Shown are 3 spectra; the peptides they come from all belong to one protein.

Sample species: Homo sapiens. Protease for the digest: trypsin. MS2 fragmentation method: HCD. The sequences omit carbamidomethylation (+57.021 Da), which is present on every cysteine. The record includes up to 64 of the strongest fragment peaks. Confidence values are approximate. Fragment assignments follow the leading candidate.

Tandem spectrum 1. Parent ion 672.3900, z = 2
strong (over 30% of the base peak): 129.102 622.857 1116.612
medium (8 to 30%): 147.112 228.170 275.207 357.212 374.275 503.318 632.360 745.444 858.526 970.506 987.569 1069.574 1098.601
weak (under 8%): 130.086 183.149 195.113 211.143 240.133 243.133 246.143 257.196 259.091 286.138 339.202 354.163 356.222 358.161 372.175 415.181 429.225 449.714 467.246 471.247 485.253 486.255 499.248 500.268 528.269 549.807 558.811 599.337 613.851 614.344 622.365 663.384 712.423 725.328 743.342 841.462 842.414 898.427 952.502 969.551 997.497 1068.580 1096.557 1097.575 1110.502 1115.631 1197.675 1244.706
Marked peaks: 129.102: y1-H2O | 130.086: y1-NH3 | 147.112: y1 | 211.143: b2-NH3 | 228.170: b2 | 243.133: internal EL | 257.196: y2-H2O | 259.091: internal Q[Deamidated]E | 275.207: y2 | 339.202: b3-H2O | 354.163: internal Q[Deamidated]EL-H2O | 357.212: b3 | 358.161: internal EEV | 372.175: internal Q[Deamidated]EL | 374.275: y3 | 471.247: internal LEEV | 486.255: b4 | 500.268: internal KQ[Deamidated]EL | 503.318: y4 | 549.807: y9-H2O²⁺ | 558.811: y9²⁺ | 599.337: b5 | 613.851: y10-H2O²⁺ | 614.344: y5-H2O | 622.857: y10²⁺ | 632.360: y5 | 663.384: prec-H2O²⁺ | 712.423: b6 | 745.444: y6 | 841.462: b7 | 858.526: y7 | 952.502: b8-H2O | 969.551: y8-H2O | 970.506: b8 | 987.569: y8 | 1069.574: b9 | 1098.601: y9-H2O | 1116.612: y9 | 1197.675: b10 | 1244.706: y10
Likeliest peptide: VKQ[Deamidated]ELLEEVKK, 99%

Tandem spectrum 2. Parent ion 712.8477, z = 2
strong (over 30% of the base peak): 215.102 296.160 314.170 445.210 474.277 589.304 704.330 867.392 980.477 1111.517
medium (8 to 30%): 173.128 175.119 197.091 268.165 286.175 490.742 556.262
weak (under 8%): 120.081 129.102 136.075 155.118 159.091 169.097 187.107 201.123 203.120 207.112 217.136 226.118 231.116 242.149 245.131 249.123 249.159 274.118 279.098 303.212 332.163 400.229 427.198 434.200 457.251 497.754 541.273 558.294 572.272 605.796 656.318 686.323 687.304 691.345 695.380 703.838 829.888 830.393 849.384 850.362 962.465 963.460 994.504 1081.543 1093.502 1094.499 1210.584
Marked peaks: 136.075: immonium Y | 173.128: internal TV-CO | 175.119: y1 | 187.107: a2 | 197.091: b2-H2O | 201.123: internal TV | 203.120: internal VM-CO | 215.102: b2 | 217.136: internal ML-CO | 231.116: internal VM | 245.131: internal ML | 279.098: internal YD | 286.175: a3 | 296.160: b3-H2O | 303.212: y2 | 314.170: b3 | 332.163: internal TVM | 400.229: y3-NH3 | 427.198: b4-H2O | 434.200: y7²⁺ | 445.210: b4 | 457.251: y4-NH3 | 474.277: y4 | 490.742: y8²⁺ | 556.262: y9²⁺ | 558.294: b5 | 572.272: y5-NH3 | 589.304: y5 | 605.796: y10²⁺ | 656.318: y11²⁺ | 686.323: y6-H2O | 687.304: y6-NH3 | 703.838: prec-H2O²⁺ | 704.330: y6 | 849.384: y7-H2O | 850.362: y7-NH3 | 867.392: y7 | 962.465: y8-H2O | 980.477: y8 | 1093.502: y9-H2O | 1094.499: y9-NH3 | 1111.517: y9 | 1210.584: y10
Likeliest peptide: [Acetyl]-ATVMLYDDGNKR, 99%

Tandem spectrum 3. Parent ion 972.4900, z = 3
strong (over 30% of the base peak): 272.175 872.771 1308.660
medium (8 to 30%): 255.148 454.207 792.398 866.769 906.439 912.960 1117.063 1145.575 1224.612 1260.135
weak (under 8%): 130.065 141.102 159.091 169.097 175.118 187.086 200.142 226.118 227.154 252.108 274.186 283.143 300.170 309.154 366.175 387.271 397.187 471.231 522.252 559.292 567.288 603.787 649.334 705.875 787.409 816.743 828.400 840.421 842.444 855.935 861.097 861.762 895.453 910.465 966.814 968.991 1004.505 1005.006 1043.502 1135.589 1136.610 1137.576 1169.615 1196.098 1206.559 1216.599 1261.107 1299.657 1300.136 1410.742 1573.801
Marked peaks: 141.102: internal PA-CO | 159.091: immonium W | 169.097: internal PA | 175.118: y1 | 226.118: internal PQ | 252.108: internal HN | 272.175: a2 | 300.170: b2 | 522.252: y9²⁺ | 603.787: y10²⁺ | 792.398: y7 | 840.421: y23³⁺ | 872.771: y24³⁺ | 895.453: y15²⁺ | 906.439: y8 | 910.465: y25³⁺ | 966.814: prec-NH3³⁺ | 968.991: y16²⁺ | 1004.505: y17²⁺ | 1005.006: y17²⁺+i | 1043.502: y9 | 1117.063: y19²⁺ | 1145.575: y20²⁺ | 1196.098: y21²⁺ | 1206.559: y10 | 1224.612: y22²⁺ | 1260.135: y23²⁺ | 1299.657: y24-H2O²⁺ | 1300.136: y24-NH3²⁺ | 1308.660: y24²⁺
Likeliest peptide: WLPAGTGPQAFSRVQIYHNPTANSFR, 99%

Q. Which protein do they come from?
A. Vasodilator-stimulated phosphoprotein (VASP, P50552).

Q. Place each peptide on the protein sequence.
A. ATVMLYDDGNKR (11-22), WLPAGTGPQAFSRVQIYHNPTANSFR (23-48), VKQELLEEVKK (347-357).

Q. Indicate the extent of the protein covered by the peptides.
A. Of the 380 residues in the protein, the peptides cover 49, or 13%.